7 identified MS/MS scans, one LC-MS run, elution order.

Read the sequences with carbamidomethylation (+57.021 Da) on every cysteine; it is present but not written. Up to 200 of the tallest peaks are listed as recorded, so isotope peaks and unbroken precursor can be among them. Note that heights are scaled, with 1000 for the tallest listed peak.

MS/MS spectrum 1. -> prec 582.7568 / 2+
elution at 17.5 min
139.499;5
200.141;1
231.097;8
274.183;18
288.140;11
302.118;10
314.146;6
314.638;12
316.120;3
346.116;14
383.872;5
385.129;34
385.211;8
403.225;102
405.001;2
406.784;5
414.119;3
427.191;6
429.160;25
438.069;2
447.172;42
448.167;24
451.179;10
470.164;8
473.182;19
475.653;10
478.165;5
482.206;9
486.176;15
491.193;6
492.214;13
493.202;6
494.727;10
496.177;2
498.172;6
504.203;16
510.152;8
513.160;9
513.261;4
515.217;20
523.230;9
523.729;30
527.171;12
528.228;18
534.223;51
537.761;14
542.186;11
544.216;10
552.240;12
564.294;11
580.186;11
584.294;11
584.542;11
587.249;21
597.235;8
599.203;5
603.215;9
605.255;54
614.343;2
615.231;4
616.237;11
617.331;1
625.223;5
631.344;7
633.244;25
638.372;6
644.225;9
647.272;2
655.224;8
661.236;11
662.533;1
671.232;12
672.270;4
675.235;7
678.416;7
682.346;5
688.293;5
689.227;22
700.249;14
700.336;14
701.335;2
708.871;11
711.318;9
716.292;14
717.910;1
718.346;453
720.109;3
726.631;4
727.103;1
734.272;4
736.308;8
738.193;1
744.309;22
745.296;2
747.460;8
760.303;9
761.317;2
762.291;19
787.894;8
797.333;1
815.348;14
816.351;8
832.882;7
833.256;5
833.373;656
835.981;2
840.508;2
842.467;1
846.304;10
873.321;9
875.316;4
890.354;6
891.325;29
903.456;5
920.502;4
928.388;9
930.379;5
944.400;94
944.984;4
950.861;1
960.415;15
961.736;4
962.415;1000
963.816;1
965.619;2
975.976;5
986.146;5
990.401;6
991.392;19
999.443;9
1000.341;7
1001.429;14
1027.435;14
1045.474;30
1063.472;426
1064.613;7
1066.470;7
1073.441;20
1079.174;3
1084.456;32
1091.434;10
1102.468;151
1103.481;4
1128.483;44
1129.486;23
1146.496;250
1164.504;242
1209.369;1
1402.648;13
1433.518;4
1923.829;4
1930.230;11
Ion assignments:
TE internal: 231.097
y2: 274.183
y3-H2O: 385.211
y3: 403.225
b4-H2O: 429.160
b4: 447.172
y8-H2O++: 523.230
y8-NH3++: 523.729
a5: 605.255
b5-H2O: 615.231
b5: 633.244
y5-H2O: 700.336
y5-H2O M+1: 701.335
y5: 718.346
b6: 762.291
y6-H2O: 815.348
y6-H2O M+1: 816.351
y6: 833.373
b7-H2O: 873.321
b7: 891.325
y7-H2O: 944.400
y7: 962.415
b8: 990.401
y8-H2O: 1045.474
y8: 1063.472
precursor: 1164.504
Ranked matches:
* TTEDWEEVR, confident, 99%
PTMs: none
Error: -9.0 ppm
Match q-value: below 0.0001

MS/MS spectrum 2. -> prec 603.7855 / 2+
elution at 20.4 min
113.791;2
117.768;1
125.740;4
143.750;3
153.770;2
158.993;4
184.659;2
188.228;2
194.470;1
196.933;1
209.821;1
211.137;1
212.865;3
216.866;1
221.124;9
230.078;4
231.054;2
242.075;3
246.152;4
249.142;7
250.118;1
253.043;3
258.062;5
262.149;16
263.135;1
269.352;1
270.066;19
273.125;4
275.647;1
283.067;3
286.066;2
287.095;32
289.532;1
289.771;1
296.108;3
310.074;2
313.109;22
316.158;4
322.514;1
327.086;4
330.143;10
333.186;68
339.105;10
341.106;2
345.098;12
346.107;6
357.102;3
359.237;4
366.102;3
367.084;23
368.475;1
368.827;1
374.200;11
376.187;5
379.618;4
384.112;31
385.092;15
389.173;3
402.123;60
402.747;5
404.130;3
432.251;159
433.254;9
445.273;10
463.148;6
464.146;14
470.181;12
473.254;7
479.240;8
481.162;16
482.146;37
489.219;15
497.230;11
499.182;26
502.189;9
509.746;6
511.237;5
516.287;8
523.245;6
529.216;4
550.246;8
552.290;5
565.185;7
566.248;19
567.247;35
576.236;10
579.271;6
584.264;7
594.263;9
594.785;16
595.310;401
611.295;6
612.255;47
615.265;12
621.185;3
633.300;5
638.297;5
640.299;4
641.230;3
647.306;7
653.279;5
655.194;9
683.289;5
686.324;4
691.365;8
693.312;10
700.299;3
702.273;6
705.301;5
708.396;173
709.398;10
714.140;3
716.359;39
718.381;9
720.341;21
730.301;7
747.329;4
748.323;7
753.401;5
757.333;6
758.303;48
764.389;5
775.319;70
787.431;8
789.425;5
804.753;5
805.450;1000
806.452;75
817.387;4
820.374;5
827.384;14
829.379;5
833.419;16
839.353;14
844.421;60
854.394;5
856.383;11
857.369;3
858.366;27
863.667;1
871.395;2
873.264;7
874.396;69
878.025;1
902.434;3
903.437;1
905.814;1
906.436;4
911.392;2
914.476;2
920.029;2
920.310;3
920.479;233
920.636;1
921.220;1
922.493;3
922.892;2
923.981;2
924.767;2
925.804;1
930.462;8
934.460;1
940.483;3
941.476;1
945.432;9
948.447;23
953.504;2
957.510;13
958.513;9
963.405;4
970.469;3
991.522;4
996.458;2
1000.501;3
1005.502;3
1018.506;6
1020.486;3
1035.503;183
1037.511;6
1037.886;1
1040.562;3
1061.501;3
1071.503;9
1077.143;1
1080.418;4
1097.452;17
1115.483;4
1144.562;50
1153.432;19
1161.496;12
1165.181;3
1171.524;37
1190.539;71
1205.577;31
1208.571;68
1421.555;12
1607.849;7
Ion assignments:
y2: 262.149
YV internal: 263.135
b3-NH3: 270.066
b3: 287.095
y3-NH3: 316.158
y3: 333.186
b4-H2O: 384.112
b4-NH3: 385.092
b4: 402.123
y4: 432.251
y4 M+1: 433.254
b5-H2O: 481.162
b5-NH3: 482.146
b5: 499.182
y9-NH3++: 509.746
a6: 584.264
precursor-H2O++: 594.785
y5: 595.310
b6: 612.255
y6-NH3: 691.365
y6: 708.396
y6 M+1: 709.398
a7: 747.329
b7-NH3: 758.303
b7: 775.319
y7-H2O: 787.431
y7: 805.450
y7 M+1: 806.452
b8-H2O: 856.383
b8-NH3: 857.369
b8: 874.396
y8: 920.479
b9: 945.432
y9: 1035.503
Ranked matches:
* GNDDPLYVASR, confident, 99%
PTMs: none
Error: -9.3 ppm
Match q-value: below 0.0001

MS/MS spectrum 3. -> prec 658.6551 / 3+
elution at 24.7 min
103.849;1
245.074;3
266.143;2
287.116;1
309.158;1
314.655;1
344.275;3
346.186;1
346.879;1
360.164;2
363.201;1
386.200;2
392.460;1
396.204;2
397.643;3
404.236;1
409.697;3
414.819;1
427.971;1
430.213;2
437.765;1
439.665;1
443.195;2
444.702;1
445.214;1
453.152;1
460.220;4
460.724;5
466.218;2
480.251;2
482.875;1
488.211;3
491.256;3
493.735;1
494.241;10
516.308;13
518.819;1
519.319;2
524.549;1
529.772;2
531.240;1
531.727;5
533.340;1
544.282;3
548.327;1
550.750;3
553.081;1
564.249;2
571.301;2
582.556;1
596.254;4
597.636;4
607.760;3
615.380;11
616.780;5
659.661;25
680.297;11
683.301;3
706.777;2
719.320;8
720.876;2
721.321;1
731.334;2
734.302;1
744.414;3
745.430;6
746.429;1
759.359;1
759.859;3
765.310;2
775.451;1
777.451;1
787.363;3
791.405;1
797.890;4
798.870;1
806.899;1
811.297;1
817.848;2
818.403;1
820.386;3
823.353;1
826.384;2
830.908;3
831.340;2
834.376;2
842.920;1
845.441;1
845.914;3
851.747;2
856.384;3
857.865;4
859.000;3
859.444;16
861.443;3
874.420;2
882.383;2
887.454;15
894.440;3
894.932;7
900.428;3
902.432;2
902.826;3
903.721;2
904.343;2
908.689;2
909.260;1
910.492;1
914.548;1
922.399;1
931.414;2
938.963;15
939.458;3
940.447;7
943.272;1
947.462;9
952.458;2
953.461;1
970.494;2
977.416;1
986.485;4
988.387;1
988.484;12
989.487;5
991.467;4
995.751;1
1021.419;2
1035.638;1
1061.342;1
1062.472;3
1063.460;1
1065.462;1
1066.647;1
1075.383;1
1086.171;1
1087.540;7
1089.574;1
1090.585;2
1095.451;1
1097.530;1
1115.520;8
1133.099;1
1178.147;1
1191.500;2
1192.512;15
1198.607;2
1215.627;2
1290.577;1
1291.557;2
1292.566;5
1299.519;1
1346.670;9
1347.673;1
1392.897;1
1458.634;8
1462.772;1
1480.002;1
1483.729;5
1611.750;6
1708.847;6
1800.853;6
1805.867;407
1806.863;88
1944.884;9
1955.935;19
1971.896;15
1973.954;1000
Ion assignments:
b4: 363.201
y3-NH3: 386.200
MQVE internal: 488.211
b5: 491.256
y4: 516.308
y9++: 544.282
y5: 615.380
b12++: 680.297
PPQHMQ internal: 719.320
b13-NH3++: 721.321
y6: 744.414
b7: 759.359
b15++: 842.920
y14-H2O++: 845.914
y7: 859.444
y15-H2O++: 894.440
y15-NH3++: 894.932
b16++: 900.428
y16++: 938.963
y16++ M+1: 939.458
b9: 986.485
y8: 988.484
y8 M+1: 989.487
b10: 1115.520
y13: 1611.750
y15: 1805.867
y15 M+1: 1806.863
precursor: 1973.954
Ranked matches:
* PAPPQHMQVEDEVIIDR, probable, 90%
PTMs: none
Error: -12.2 ppm
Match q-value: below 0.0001

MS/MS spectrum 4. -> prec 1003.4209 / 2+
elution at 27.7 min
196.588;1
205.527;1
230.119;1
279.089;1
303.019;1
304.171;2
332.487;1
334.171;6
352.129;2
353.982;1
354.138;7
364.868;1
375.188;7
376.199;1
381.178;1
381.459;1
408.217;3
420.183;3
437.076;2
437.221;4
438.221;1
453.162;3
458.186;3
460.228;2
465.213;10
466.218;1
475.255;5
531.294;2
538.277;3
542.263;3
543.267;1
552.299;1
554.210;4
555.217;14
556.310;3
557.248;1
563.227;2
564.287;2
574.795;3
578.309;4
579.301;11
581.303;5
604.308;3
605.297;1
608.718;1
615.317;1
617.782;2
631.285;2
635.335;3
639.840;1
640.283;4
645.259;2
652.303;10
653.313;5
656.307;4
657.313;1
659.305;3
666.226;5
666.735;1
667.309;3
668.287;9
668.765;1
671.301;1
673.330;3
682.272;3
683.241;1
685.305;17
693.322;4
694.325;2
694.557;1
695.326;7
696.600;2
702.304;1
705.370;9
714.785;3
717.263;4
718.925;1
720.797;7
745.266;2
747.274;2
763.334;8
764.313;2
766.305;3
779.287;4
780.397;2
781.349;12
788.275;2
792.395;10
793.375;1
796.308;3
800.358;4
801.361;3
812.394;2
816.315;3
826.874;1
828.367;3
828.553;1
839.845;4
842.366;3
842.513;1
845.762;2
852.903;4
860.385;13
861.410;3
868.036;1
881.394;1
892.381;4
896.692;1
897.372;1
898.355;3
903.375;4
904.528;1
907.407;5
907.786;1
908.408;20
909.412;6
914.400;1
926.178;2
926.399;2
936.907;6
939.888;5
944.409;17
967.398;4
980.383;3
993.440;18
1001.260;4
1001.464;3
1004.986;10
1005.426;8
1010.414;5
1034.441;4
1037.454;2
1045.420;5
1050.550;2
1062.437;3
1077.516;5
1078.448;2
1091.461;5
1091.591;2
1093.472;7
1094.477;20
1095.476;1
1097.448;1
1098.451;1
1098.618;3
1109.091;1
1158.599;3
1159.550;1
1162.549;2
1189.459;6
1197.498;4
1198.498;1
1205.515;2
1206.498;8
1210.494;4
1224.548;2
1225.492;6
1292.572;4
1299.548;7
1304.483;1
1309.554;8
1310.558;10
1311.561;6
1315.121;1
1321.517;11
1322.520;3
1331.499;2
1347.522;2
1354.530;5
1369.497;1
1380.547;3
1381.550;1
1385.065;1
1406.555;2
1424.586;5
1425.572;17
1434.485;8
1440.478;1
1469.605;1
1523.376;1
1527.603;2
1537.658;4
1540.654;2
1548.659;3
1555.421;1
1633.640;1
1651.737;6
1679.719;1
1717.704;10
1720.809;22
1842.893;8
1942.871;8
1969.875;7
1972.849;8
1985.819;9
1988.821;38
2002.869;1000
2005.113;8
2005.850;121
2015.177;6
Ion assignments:
b4: 458.186
b5-H2O: 554.210
y5: 652.303
b6-H2O: 667.309
b6-NH3: 668.287
b6: 685.305
y6-H2O: 763.334
y6-NH3: 764.313
y12-NH3++: 766.305
y6: 781.349
b8-H2O: 897.372
b8-NH3: 898.355
y14++: 903.375
y7-H2O: 926.399
y7: 944.409
a9: 1034.441
b9-NH3: 1045.420
b9: 1062.437
y8: 1091.461
y9-NH3: 1189.459
a10: 1197.498
a10 M+1: 1198.498
y9: 1206.498
b10: 1225.492
y10-NH3: 1304.483
y10: 1321.517
y10 M+1: 1322.520
b11: 1354.530
y12: 1548.659
Ranked matches:
* EAQENIDDFYENYNNK, probable, 90%
PTMs: none
Error: -3.2 ppm
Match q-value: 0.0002

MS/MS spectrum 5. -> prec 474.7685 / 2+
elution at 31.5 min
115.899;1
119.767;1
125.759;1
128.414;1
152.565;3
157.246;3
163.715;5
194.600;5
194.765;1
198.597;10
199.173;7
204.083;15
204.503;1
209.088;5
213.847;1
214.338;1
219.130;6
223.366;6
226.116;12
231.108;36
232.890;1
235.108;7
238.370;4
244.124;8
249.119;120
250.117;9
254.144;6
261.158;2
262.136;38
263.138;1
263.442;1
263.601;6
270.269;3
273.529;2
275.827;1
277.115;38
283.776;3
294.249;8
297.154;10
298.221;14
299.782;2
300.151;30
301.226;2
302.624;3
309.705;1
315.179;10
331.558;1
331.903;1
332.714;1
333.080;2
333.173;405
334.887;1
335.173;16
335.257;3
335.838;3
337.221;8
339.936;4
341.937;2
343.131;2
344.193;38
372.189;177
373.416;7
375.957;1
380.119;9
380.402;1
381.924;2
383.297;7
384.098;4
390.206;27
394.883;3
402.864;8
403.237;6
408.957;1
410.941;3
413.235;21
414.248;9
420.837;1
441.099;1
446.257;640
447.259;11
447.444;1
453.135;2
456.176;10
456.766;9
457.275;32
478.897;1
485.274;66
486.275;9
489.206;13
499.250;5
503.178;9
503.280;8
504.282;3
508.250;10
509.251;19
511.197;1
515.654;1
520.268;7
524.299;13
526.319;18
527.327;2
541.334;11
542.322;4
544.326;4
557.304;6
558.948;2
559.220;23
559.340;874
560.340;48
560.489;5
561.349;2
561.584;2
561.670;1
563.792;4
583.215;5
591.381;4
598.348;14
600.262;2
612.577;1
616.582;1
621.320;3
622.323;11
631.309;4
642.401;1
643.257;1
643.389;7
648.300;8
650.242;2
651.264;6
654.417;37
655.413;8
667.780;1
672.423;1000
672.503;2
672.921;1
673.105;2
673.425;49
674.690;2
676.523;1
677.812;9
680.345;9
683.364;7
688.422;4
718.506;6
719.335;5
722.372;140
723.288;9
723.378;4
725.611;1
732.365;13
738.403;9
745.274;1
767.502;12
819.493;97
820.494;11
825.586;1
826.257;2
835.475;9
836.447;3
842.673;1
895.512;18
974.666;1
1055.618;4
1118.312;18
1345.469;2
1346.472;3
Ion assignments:
y2-H2O: 244.124
a2: 249.119
FL internal: 261.158
y2: 262.136
y2 M+1: 263.138
b2: 277.115
IAD internal: 300.151
y3: 333.173
b3-H2O: 372.189
b3: 390.206
LIAD internal: 413.235
y4: 446.257
y4 M+1: 447.259
b4-H2O: 485.274
b4-H2O M+1: 486.275
b4: 503.280
b4 M+1: 504.282
y5-H2O: 541.334
y5-NH3: 542.322
y5: 559.340
y5 M+1: 560.340
b5-H2O: 598.348
y6-H2O: 654.417
y6: 672.423
y7: 819.493
y7 M+1: 820.494
Ranked matches:
* EFLLIADK, confident, 99%
PTMs: none
Error: -10.9 ppm
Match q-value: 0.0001

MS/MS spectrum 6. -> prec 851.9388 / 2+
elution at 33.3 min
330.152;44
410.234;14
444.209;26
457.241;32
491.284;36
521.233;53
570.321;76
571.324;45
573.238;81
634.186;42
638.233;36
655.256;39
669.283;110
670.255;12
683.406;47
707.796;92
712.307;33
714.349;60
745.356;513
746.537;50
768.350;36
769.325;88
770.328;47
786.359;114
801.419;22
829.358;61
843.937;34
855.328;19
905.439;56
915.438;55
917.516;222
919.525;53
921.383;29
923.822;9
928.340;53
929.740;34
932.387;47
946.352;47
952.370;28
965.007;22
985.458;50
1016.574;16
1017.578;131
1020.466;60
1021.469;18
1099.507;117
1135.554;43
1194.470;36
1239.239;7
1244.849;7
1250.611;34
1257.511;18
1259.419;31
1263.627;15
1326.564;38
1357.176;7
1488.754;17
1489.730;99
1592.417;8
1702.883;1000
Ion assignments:
b4: 444.209
b6-H2O: 669.283
b6-NH3: 670.255
b7-H2O: 768.350
b7-NH3: 769.325
b7-NH3 M+1: 770.328
b7: 786.359
y14++: 801.419
y8: 917.516
b8-NH3: 932.387
y9: 1016.574
b9: 1020.466
b9 M+1: 1021.469
y13: 1488.754
precursor: 1702.883
Ranked matches:
* TIDNENVYAILQGPR, probable, 90%
PTMs: none
Error: -3.3 ppm
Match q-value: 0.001

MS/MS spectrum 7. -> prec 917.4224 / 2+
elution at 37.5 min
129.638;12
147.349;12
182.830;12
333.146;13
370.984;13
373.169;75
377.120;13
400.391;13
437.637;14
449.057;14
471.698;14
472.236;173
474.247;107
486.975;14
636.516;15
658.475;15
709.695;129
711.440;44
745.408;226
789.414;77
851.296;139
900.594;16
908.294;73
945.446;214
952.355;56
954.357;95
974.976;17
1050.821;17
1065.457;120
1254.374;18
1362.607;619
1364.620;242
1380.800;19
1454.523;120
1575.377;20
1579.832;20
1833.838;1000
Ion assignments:
b4: 373.169
b5: 472.236
y8: 952.355
y12: 1362.607
precursor: 1833.838
Ranked matches:
* DGSIVPLSLTDMGDEER, probable, 90%
PTMs: none
Error: -8.7 ppm
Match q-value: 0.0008

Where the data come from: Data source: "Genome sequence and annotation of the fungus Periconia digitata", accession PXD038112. The material is from Periconia digitata. Sample details: strain: Y3 (CNCM I-4278); material: mycelium. The digesting enzyme was trypsin. Instrument for these spectra: timsTOF Pro.